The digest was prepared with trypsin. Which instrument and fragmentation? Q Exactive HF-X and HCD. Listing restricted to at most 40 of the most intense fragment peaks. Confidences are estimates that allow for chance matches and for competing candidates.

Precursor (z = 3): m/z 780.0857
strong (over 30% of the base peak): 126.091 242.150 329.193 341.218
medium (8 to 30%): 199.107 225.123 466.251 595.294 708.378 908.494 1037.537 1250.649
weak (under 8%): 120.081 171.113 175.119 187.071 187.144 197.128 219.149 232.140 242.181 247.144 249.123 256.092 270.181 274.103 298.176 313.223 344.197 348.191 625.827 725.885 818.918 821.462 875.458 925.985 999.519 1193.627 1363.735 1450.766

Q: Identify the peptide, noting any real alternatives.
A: AK(ac)VFTLGESLGGVESLIEHPGR (confidence 99%)

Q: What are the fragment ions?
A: 175.119 y1 +R, 232.140 y2 +G, 329.193 y3 +P, 466.251 y4 +H, 595.294 y5 +E, 708.378 y6 +I, 821.462 y7 +L, 908.494 y8 +S, 1037.537 y9 +E, 1193.627 y11 +GV, 1250.649 y12 +G, 625.827 y12++, 1363.735 y13 +L, 1450.766 y14 +S, 725.885 y14++, 818.918 y16++ +GE, 875.458 y17++ +L, 925.985 y18++ +T, 999.519 y19++ +F, 242.150 b2 +AK(ac), 341.218 b3 +V, 171.113 b3++, 225.123 b2-NH3, 313.223 a3, 187.071 internal-GE, 219.149 internal-VF-CO, 247.144 internal-VF, 249.123 internal-FT, 256.092 internal-GES-H2O, 270.181 internal-K(ac)V, 274.103 internal-GES, 348.191 internal-VFT, 120.081 immonium F, 126.091 immonium K(ac)-NH3

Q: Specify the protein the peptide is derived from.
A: Cystathionine gamma-synthase (metB, Q9EWF9), residues 326 to 347.